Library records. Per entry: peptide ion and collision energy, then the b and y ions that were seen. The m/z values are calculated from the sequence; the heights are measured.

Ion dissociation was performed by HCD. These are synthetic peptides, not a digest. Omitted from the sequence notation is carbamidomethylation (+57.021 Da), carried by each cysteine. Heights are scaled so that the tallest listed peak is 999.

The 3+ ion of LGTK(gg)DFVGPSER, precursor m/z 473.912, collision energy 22
171.113	20	b_2
175.119	10	y_1
244.627	200	y_4++
273.138	290	y_5++
322.672	50	y_6++
388.701	50	b_6++
391.194	80	y_3
438.235	60	b_7++
466.745	30	b_8++
488.246	370	y_4
514.298	10	b_4
545.268	999	y_5
574.788	20	y_9++
625.312	40	y_10++
629.325	40	b_5
644.336	90	y_6
653.823	60	y_11++
776.394	270	b_6
875.462	100	b_7
932.484	30	b_8

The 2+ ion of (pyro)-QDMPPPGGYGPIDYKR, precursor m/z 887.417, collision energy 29
175.119	60	y_1
303.214	20	y_2
358.107	60	b_3
455.159	160	b_4
466.277	130	y_3
552.212	20	b_5
581.304	40	y_4
611.814	120	y_11++
660.341	539	y_12++
708.867	999	y_13++
774.387	70	y_14++
791.441	50	y_6
848.462	110	y_7
1011.526	50	y_8
1068.547	70	y_9
1125.569	110	y_10
1222.621	380	y_11
1319.674	370	y_12
1416.727	30	y_13

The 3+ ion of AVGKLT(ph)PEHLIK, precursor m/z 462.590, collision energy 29
147.113	569	y_1
171.113	500	b_2
187.144	60	y_3++
255.674	50	y_4++
260.197	280	y_2
368.721	250	y_6++
373.281	100	y_3
507.244	170	b_9++
510.340	240	y_4
563.786	80	b_10++
608.328	999	y_10++
657.863	310	y_11++
736.435	719	y_6
1030.533	80	y_8

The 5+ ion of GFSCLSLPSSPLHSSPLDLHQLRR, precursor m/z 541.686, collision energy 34
175.119	310	y_1
205.097	190	b_2
292.129	70	b_3
355.214	50	y_5++
411.756	929	y_6++
452.160	60	b_4
469.270	60	y_7++
486.936	390	y_12+++
524.630	60	y_13+++
556.981	480	y_14+++
565.244	60	b_5
572.363	30	y_4
574.338	210	y_9++
585.992	320	y_15+++
615.003	300	y_16+++
617.854	280	y_10++
647.354	949	y_17+++
661.370	999	y_11++
709.422	20	y_5
729.900	749	y_12++
786.442	170	y_13++
822.506	150	y_6
834.968	509	y_14++
878.484	170	y_15++
922.000	250	y_16++
970.527	120	y_17++
1070.585	20	y_19++

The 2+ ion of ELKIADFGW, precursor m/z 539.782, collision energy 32
205.097	999	y_1
262.119	913	y_2
371.229	52	b_3
409.187	86	y_3
484.313	52	b_4
555.350	86	b_5
670.377	155	b_6
817.445	52	b_7
836.430	258	y_7
874.467	103	b_8

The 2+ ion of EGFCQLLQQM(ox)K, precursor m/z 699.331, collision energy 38
147.113	370	y_1
187.071	749	b_2
294.148	999	y_2
334.140	230	b_3
422.207	350	y_3
494.170	90	b_4
532.765	10	y_8++
550.265	450	y_4
622.229	50	b_5
663.349	599	y_5
735.313	50	b_6
776.433	360	y_6
848.397	20	b_7
904.492	90	y_7
1064.523	70	y_8

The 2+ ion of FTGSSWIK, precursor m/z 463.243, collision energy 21
147.113	40	y_1
249.123	430	b_2
260.197	10	y_2
389.708	30	y_7++
533.308	30	y_4
620.340	40	y_5
677.362	999	y_6
778.409	290	y_7

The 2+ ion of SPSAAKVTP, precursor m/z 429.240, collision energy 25
116.071	999	y_1
185.092	440	b_2
217.118	160	y_2
272.124	40	b_3
337.198	40	y_7++
343.161	50	b_4
371.708	200	b_8++
385.724	689	y_8++
414.198	90	b_5
444.282	30	y_4
515.319	140	y_5
542.293	50	b_6
586.356	140	y_6
641.362	190	b_7
673.388	430	y_7
742.409	809	b_8
770.441	20	y_8

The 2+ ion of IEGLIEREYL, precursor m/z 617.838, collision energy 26
132.102	50	y_1
243.134	390	b_2
295.165	60	y_2
300.155	230	b_3
413.239	110	b_4
468.263	60	y_7++
470.759	30	b_8++
526.324	20	b_5
552.290	40	b_9++
561.295	30	y_9++
580.309	70	y_4
709.352	260	y_5
811.467	20	b_7
822.436	440	y_6
935.520	60	y_7
940.510	110	b_8
992.541	999	y_8
1103.573	100	b_9
1121.584	280	y_9

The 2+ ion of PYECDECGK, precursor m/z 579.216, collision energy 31
147.113	150	y_1
204.134	170	y_2
261.123	400	b_2
364.165	320	y_3
390.166	150	b_3
493.208	170	y_4
530.689	60	y_8++
608.234	130	y_5
665.224	70	b_5
768.265	470	y_6
794.266	30	b_6
897.308	999	y_7
1060.371	819	y_8